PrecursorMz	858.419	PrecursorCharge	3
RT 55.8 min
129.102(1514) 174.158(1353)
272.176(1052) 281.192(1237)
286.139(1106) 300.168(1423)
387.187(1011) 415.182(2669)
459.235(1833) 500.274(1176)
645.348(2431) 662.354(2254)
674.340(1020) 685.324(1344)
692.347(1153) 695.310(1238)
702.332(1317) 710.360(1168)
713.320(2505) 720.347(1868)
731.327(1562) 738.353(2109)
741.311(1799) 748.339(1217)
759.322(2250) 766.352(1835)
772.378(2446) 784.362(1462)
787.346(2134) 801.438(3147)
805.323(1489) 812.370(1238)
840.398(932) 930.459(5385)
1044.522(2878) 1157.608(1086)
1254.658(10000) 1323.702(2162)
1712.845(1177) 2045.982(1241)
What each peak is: 645.348 = y5 | 801.438 = y7 +GV | 1044.522 = y9 +NE | 1157.608 = y10 +L | 1254.658 = y11 +P | 1712.845 = y16 | 930.459 = y17(2+) +F | 2045.982 = y18 +W | 286.139 = b3 +LGD | 415.182 = b4 +E | 387.187 = a4
Sequence: LGDEIWFSGENAPLNEGVSVHFR (0.90)
Mods: none | Chemical formula: C116H169N31O36 | Calculated monoisotopic mass: 2572.2347 Da | Share of listed intensity explained: 41% | Cleavages seen: 10 of 22

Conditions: Proteins were digested with trypsin.